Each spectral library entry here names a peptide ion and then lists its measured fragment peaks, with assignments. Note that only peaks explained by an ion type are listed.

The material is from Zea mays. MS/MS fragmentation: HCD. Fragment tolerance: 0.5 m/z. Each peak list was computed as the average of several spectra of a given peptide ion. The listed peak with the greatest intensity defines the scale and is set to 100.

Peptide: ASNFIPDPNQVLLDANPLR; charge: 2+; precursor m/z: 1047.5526
159.12	4	b2
175.15	5	y1
245.22	3	a3
255.12	5	b3-H2O
273.16	25	b3
385.31	7	y3
392.25	32	a4
402.30	7	b4-H2O
420.27	40	b4
421.24	6	b4 iso1
499.37	5	y4
505.39	9	a5
515.36	4	b5-H2O
516.30	5	b5-NH3
533.40	8	b5
552.33	5	y5-H2O
570.42	23	y5
571.42	4	y5 iso1
675.61	12	y12++
685.49	11	y6
781.73	13	y14++
798.51	10	y7
799.55	3	y7 iso1
838.22	5	y15++
911.62	16	y8
912.63	5	y8 iso1
1010.70	10	y9
1011.65	3	y9 iso1
1138.74	6	y10
1332.84	4	y12-NH3
1349.85	82	y12
1350.81	34	y12 iso1
1464.91	5	y13
1544.88	3	y14-NH3
1561.93	100	y14
1562.90	54	y14 iso1
1675.00	3	y15
Posterior probability: 0.99